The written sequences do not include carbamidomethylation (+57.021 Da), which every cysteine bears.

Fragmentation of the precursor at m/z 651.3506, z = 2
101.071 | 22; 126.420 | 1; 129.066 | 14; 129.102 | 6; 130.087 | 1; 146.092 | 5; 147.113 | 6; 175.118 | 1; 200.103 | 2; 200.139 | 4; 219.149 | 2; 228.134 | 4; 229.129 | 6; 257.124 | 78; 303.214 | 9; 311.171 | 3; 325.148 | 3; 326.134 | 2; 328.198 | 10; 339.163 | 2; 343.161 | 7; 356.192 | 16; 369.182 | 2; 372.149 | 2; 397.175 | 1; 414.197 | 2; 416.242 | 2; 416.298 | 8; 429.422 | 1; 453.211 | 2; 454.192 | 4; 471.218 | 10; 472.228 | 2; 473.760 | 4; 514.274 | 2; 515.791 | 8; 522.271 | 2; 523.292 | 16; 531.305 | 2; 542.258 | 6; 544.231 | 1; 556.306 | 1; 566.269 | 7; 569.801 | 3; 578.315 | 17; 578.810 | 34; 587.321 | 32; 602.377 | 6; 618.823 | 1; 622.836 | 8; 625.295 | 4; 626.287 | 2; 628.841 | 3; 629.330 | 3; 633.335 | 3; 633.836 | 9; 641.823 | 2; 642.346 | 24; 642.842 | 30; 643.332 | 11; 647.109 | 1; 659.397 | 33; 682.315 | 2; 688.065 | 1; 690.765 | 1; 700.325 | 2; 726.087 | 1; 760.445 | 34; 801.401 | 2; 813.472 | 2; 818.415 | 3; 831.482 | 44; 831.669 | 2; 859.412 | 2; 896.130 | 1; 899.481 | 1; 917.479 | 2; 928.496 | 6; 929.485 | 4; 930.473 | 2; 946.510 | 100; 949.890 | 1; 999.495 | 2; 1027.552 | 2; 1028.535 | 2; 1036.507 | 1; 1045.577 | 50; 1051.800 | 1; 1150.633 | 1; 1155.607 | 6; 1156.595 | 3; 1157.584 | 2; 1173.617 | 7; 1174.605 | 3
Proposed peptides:
1. GAQVDATGWLRK [very high, 99%]
Chemical formula: C57H92N18O17 | Monoisotopic mass: 1300.6888 Da | Mass error: -1.6 ppm | Matched intensity: 83% | Bond coverage: 11 of 11 | Residues the ladder does not order: none
Fragment annotation: 147.113 y1, 303.214 y2, 416.298 y3, 602.377 y4, 659.397 y5, 760.445 y6, 831.482 y7, 416.242 y7 2+, 946.510 y8, 473.760 y8 2+, 1045.577 y9, 523.292 y9 2+, 587.321 y10 2+, 622.836 y11 2+, 129.066 b2, 257.124 b3, 356.192 b4, 471.218 b5, 542.258 b6, 700.325 b8, 999.495 b10, 129.102 y1-H2O, 130.087 y1-NH3, 813.472 y7-H2O, 928.496 y8-H2O, 929.485 y8-NH3, 578.315 y10-H2O 2+, 578.810 y10-NH3 2+, 339.163 b4-NH3, 453.211 b5-H2O, 454.192 b5-NH3, 625.295 b7-H2O, 682.315 b8-H2O, 101.071 a2, 229.129 a3, 328.198 a4, 642.346 precursor-H2O 2+, 642.842 precursor-NH3 2+, 200.103 internal-AQ, 200.139 internal-QV-CO, 228.134 internal-QV, 343.161 internal-QVD, 414.197 internal-AQVD

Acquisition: Experimental condition: run type: standard. Method used for fragmentation: HCD. The peptides are synthetic standards.